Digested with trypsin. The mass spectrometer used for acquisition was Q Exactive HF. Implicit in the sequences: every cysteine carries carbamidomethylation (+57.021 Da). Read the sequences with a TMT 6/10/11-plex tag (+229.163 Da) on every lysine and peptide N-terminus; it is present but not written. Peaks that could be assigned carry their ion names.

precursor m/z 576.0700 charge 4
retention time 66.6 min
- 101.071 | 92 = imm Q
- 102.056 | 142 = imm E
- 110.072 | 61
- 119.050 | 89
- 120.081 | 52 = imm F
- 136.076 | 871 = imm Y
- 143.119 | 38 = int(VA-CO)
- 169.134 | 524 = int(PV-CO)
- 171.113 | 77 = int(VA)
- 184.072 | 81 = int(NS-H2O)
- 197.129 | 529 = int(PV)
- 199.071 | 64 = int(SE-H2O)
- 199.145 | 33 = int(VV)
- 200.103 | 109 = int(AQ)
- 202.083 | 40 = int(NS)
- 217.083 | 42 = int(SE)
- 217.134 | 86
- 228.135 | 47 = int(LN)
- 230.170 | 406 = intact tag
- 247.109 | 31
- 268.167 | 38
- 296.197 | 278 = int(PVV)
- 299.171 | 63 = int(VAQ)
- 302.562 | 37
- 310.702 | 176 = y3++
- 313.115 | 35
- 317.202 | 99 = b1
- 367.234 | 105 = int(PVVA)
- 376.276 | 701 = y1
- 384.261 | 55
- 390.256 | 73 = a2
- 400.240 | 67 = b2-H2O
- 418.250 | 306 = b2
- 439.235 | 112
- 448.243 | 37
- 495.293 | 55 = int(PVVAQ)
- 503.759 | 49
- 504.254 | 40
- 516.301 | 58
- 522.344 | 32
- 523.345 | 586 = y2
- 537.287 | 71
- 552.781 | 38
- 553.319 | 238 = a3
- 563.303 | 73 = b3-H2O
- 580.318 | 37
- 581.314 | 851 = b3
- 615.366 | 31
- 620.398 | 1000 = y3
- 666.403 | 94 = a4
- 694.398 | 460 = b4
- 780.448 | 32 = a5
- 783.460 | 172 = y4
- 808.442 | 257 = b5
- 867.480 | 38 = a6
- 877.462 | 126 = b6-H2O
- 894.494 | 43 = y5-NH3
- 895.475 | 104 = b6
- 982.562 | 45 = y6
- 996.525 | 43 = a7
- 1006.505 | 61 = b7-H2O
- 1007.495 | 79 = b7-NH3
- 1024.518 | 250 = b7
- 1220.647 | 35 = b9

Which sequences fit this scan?
STYLNSEPVVAQYPFK 0.99

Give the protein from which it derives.
Titin (Ttn, A2ASS6), residues 24113 to 24128.

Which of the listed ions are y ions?
y1, y2, y3, y4 and y6.